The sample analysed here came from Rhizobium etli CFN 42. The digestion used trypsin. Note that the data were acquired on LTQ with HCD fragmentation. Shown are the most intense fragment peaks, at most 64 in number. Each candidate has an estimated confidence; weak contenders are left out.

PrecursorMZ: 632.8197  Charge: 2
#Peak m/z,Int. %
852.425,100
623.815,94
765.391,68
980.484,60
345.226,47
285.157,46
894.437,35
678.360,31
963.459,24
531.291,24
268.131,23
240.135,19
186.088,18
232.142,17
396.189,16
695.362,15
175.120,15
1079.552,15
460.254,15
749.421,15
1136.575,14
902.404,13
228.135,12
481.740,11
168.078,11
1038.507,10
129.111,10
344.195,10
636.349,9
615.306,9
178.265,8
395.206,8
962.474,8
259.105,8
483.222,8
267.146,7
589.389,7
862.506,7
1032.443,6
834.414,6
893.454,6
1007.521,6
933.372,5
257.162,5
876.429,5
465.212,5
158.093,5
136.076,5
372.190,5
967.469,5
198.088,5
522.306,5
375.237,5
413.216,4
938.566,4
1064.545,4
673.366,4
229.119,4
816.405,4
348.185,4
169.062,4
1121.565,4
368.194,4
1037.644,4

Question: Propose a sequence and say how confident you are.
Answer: QGVQSSFADIGR
Conf.: high

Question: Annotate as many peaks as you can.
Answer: a2 = 158.093, b2-H2O = 168.078, b2-NH3 = 169.062, y1 = 175.120, b2 = 186.088, internal VQ = 228.135, internal DI = 229.119, y2 = 232.142, a3 = 257.162, b3-H2O = 267.146, b3-NH3 = 268.131, b3 = 285.157, y3 = 345.226, internal GVQS = 372.190, b4-H2O = 395.206, b4-NH3 = 396.189, b4 = 413.216, y4 = 460.254, y9-H2O²⁺ = 481.740, b5-NH3 = 483.222, y5 = 531.291, precursor-H2O²⁺ = 623.815, y6 = 678.360, y7 = 765.391, y8-H2O = 834.414, y8 = 852.425, b9-H2O = 902.404, y9-H2O = 962.474, y9-NH3 = 963.459, y9 = 980.484, y10 = 1079.552, y11 = 1136.575

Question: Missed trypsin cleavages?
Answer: No, none.

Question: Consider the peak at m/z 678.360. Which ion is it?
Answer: m/z 678.360 corresponds to y6, i.e. the last 6 residues (FADIGR), charge 1+.

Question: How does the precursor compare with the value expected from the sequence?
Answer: The error is +3.2 ppm relative to the theoretical m/z of 632.8177.

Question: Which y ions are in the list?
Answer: y1, y2, y3, y4, y5, y6, y7, y8, y9, y10 and y11.